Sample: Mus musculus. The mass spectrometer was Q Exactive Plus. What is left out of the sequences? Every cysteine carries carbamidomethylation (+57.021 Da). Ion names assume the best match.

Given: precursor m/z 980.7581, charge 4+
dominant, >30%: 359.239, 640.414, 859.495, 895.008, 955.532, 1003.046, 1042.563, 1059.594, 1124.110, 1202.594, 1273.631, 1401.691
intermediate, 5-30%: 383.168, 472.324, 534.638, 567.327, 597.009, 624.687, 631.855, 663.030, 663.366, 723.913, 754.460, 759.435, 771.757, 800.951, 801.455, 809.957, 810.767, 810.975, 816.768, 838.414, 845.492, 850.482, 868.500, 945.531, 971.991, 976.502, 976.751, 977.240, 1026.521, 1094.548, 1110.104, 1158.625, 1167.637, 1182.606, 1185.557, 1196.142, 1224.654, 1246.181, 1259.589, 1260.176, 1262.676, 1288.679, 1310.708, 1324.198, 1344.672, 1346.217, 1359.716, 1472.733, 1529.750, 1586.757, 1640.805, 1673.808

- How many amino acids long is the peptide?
  The peptide has 39 residues.

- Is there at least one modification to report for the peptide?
  No, none to report.

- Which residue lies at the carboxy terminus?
  The residue is arginine (R).

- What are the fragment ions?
  y(3) = 359.239; y(4) = 472.324; y(6) = 640.414; y(7) = 754.460; y(8) = 868.500; y(9) = 955.532; y(10) = 1042.563; y(11) = 1202.594; y(12) = 1273.631; y(13) = 1344.672; y(14) = 1401.691; y(15) = 1472.733; y(16) = 1529.750; y(17) = 1586.757; y(18) = 1673.808; b(11) 2+ = 631.855; b(13) 2+ = 723.913; b(14) 2+ = 759.435; b(15) 2+ = 809.957; b(16) 2+ = 859.495; b(17) 2+ = 895.008; b(17) 3+ = 597.009; b(18) 2+ = 945.531; b(19) 2+ = 1003.046; b(20) 2+ = 1059.594; b(21) 2+ = 1124.110; b(22) 2+ = 1167.637; b(23) 2+ = 1196.142; b(24) 2+ = 1224.654; b(24) 3+ = 816.768; b(25) 2+ = 1260.176; b(26) 2+ = 1288.679; b(27) 2+ = 1324.198; b(28) 2+ = 1359.716; b(33) 2+ = 1640.805; y(11)-NH3 = 1185.557; b(15)-H2O 2+ = 800.951; b(16)-H2O 2+ = 850.482; b(22)-H2O 2+ = 1158.625; p-NH3 4+ = 976.502; b(15)-H2O 2+ isotope = 801.455; p-NH3 4+ isotope = 976.751

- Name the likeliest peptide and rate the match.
  1. RLPPLPGRPYDLAATVATDLESGGAGAACSSNNPALLAR (confidence 99%)